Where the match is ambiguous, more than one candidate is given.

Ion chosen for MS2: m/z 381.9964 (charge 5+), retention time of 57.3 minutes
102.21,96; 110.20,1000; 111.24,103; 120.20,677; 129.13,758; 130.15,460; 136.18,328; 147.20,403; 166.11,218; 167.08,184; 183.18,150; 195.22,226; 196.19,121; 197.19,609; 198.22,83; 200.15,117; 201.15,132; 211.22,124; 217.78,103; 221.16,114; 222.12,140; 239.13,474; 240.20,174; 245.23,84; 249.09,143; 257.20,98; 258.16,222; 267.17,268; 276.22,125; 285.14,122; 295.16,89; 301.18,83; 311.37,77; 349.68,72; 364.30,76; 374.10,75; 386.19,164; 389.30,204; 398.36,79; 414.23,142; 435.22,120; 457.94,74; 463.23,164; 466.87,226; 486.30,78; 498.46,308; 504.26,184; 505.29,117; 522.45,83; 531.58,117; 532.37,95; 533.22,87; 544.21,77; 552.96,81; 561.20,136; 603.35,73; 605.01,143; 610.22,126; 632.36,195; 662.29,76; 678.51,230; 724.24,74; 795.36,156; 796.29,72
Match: AQITHFFEHYKDLEK, 99%
Modifications: none
Theoretical neutral mass: 1904.9421 Da
Precursor error: +1.8 ppm
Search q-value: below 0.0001
Interpreted peaks: 110.20 (imm H), 120.20 (imm F), 129.13 (y1-H2O+), 136.18 (imm Y), 147.20 (y1+), 195.22 (y3++), 200.15 (b2+), 258.16 (y2-H2O+), 276.22 (y2+), 285.14 (a3+), 295.16 (b3-H2O+), 349.68 (b6++), 389.30 (y3+), 398.36 (y6++), 414.23 (b4+), 457.94 (y7-H2O++), 466.87 (y7++), 486.30 (y4-H2O+), 498.46 (y11+++), 504.26 (y4+), 531.58 (y8++), 605.01 (y9++), 632.36 (y5+), 678.51 (y10++), 795.36 (y6+), 796.29 (y6+ isotope)

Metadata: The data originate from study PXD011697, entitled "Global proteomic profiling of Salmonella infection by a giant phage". Taxonomy: Salmonella phage SPN3US. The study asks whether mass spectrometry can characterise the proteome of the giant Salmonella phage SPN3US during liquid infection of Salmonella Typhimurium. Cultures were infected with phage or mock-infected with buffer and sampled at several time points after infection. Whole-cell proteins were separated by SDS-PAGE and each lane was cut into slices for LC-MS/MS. Sample details: material: cells; medium: M9CA medium with glucose. Proteolysis was carried out with trypsin. The measurements were made on Orbitrap Fusion Lumos. Low-resolution MS/MS; allow 0.5 m/z on fragment masses.